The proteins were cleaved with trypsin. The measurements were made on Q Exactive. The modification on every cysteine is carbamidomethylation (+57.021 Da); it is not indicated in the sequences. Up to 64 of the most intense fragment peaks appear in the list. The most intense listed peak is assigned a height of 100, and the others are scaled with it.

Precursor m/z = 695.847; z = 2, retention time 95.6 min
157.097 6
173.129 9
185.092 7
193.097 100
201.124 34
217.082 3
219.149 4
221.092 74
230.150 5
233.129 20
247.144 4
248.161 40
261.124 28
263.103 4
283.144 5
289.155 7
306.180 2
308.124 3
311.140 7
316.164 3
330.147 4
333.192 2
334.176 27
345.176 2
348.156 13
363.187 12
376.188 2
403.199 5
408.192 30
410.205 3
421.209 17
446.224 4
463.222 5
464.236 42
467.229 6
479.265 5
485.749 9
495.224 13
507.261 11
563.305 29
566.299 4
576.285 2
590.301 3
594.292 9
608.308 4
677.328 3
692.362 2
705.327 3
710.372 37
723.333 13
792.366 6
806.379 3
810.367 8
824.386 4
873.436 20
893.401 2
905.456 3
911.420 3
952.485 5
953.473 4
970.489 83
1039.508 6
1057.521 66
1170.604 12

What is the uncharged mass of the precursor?
The m/z less the proton mass (1.00728), all multiplied by 2, is 1389.679 Da.

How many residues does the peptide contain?
12 residues.

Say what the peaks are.
248.161 (y2 +TK); 363.187 (y3 +D); 464.236 (y4 +T); 563.305 (y5 +V); 710.372 (y6 +F); 873.436 (y7 +Y); 970.489 (y8 +P); 485.749 (y8++); 1057.521 (y9 +S); 1170.604 (y10 +I); 221.092 (b2 +GY); 334.176 (b3 +I); 421.209 (b4 +S); 230.150 (y2-H2O); 345.176 (y3-H2O); 446.224 (y4-H2O); 692.362 (y6-H2O); 952.485 (y8-H2O); 1039.508 (y9-H2O); 316.164 (b3-H2O); 403.199 (b4-H2O); 193.097 (a2); 306.180 (a3); 157.097 (internal SP-CO); 173.129 (internal IS-CO); 185.092 (internal SP); 201.124 (internal IS); 217.082 (internal TD); 219.149 (internal FV-CO); 233.129 (internal PY-CO); 247.144 (internal FV); 261.124 (internal PY); 283.144 (internal YF-CO); 311.140 (internal YF); 330.147 (internal SPY-H2O); 348.156 (internal SPY); 408.192 (internal PYF); 410.205 (internal YFV); 463.222 (internal FVTD); 495.224 (internal SPYF); 507.261 (internal PYFV); 608.308 (internal PYFVT); 723.333 (internal PYFVTD)

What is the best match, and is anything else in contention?
GYISPYFVTDTK (prob. 0.99)